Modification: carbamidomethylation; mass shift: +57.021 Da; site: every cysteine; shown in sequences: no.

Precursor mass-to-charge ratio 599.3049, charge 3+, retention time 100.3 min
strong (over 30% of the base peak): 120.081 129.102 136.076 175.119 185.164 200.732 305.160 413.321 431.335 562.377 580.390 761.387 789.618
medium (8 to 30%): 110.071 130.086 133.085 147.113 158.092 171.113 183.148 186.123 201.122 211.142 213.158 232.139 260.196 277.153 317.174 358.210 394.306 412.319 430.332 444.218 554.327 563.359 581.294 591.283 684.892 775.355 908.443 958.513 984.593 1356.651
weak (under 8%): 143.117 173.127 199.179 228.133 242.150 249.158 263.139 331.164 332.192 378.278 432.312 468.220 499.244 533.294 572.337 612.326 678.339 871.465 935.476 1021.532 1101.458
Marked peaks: 175.119 y1, 232.139 y2, 444.218 y4, 591.283 y5, 761.387 y7, 1021.532 y9, 775.355 b7, 158.092 y1-NH3, 186.123 a2, 358.210 IFP internal, 120.081 Imm-F, 136.076 Imm-Y
Match: NVDSPYVIFGIFPDGR
ID confidence: 90%
PTMs: none | Formula: C84H122N20O24 | Theoretical neutral mass: 1794.8941 Da | Bonds covered: 6 of 15 | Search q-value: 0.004 | Residues whose order the peaks leave open: N1-V7, I8-F9, G10-I11, P13-D14

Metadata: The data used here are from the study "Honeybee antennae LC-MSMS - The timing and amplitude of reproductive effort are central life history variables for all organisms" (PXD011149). Taxon: Apis mellifera. The digestion used trypsin. The instrument in this experiment was Q Exactive.